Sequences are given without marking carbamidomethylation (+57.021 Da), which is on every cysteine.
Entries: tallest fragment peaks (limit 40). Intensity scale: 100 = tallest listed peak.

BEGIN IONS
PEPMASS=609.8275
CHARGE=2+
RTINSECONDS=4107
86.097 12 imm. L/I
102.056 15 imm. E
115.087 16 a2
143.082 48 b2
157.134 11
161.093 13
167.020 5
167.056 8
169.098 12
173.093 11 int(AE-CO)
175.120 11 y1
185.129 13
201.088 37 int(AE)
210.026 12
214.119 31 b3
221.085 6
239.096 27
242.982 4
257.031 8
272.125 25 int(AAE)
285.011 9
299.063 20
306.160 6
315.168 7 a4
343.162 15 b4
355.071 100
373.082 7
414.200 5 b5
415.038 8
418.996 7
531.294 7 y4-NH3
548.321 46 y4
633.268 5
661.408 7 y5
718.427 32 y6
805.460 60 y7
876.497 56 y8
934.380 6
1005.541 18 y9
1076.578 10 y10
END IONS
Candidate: AAAEASGLPLYR
Conf.: high
Could also be: none in contention
Precursor mass error: +0.0 ppm; Matched intensity: 62%; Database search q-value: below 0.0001; Measured neutral mass: 1217.640 Da; Order not fixed by the main ion series: P9-Y11

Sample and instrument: Protease used: trypsin. Measured on Q Exactive.